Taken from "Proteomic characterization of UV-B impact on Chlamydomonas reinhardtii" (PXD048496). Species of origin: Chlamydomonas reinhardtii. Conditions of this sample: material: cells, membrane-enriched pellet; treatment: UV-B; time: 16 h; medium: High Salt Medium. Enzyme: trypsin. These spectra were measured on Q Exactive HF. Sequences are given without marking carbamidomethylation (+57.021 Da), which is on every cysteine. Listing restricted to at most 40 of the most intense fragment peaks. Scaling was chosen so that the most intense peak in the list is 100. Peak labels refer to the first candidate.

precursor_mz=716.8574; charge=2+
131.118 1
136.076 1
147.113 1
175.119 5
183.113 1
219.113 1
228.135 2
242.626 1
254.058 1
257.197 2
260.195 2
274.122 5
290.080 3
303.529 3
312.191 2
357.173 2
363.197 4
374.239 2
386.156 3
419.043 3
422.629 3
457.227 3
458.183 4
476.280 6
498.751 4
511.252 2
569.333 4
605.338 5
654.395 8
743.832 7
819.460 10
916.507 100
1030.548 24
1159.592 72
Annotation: 175.12 -> y1 | 274.12 -> b2 | 290.08 -> int(CE) | 312.19 -> int(PTL) | 363.20 -> y3 | 476.28 -> y4 | 819.46 -> y7 | 916.51 -> y8 | 1030.55 -> y9 | 1159.59 -> y10
Possible identities:
1. ICENPTLELSTR (prob. 99%)
Matched intensity: 77%
Source protein: Uncharacterized protein (CHLRE_16g655150v5, A0A2K3CT48)
Location: 171-182
Protein's organism: Chlamydomonas reinhardtii
Measured neutral mass: 1431.700 Da
Order taken from the database: I1-C2, T6-E8, S10-T11